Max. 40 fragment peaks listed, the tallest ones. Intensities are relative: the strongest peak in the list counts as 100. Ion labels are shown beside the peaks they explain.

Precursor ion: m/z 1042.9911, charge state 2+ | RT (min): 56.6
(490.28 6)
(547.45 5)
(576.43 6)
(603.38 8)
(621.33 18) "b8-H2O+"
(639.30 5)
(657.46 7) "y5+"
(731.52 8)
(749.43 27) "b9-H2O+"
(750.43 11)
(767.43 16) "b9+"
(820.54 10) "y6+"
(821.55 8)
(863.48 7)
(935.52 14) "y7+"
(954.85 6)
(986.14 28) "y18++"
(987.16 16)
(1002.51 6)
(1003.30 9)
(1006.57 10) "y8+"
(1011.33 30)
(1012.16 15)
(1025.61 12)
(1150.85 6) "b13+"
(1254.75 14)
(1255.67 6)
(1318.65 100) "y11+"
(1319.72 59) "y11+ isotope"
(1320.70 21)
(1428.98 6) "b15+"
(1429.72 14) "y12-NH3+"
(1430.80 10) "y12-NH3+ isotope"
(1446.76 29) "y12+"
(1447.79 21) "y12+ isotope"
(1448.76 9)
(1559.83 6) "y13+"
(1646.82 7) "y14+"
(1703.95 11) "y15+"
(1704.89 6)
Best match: GGPGLGSIQPSQADYFM(ox)STR
Probability: 0.99
PTMs: oxidation on M17
Elemental formula: C89H137N25O31S
Monoisotopic mass: 2083.9633 Da
Share of listed intensity explained: 65%
Backbone bonds with an ion: 10 of 19
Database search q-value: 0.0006
Measured neutral mass: 2083.968 Da
Order taken from the database: P3-L5, P10-Q12, F16-R20

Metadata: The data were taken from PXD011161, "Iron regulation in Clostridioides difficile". The biological material was derived from Clostridioides difficile 050-P50-2011. Experimental condition: material: cells (cytoplasmic proteome); genotype: wild type; treatment: low iron; dose: 0.2 µM iron; time: exponential growth phase; medium: Clostridium difficile minimal medium (CDMM). Digestion was done with trypsin. Mass spectrometer LTQ Orbitrap Elite, fragmentation CID. Expect fragment mass errors of up to 0.5 m/z.